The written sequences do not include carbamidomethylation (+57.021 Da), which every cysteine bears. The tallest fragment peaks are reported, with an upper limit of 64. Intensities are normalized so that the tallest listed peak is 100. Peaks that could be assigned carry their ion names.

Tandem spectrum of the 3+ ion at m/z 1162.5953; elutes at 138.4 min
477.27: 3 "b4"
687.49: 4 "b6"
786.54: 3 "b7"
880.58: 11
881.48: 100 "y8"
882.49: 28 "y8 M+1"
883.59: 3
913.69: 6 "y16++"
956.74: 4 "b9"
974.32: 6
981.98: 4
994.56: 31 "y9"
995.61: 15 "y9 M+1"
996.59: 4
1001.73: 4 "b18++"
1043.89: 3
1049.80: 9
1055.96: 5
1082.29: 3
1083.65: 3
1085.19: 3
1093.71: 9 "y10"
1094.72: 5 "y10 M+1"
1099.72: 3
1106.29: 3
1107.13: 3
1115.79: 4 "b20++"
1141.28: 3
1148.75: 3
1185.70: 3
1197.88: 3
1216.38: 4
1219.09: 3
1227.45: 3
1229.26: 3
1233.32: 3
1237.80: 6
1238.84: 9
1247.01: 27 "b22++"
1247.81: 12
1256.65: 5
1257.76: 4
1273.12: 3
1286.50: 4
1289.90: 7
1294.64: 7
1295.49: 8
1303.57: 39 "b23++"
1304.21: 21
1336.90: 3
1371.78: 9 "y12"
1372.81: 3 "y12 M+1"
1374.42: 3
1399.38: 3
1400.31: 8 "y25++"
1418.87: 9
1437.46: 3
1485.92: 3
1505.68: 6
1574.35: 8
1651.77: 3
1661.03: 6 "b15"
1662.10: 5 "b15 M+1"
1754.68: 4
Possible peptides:
1. K[+8.0142]LNIPIVGIVDTNCDPDEIDYVIPANDDAIR[+10.0083] (prob. 0.90)
Molecular formula: C139[13C]12H243N33[15N]6O52S | Calculated monoisotopic mass: 3484.7515 Da | Precursor mass error: +3.6 ppm | Intensity explained: 59% | Bonds covered: 11 of 30 | Source protein: Small ribosomal subunit protein uS2 (rpsB, A6QGF6) | Protein's organism: Staphylococcus aureus | Precursor neutral mass: 3484.764 Da | Order taken from the database: K1-I4, P5-I6, G8-I9, V10-D15, P16-E18, P24-R31

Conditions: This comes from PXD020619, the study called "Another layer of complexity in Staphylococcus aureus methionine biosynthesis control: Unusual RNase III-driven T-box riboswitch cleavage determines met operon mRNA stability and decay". Sample species: Staphylococcus aureus subsp. aureus str. Newman. Proteins were digested with trypsin. The spectra were recorded with CID fragmentation. Expect fragment mass errors of up to 0.5 m/z.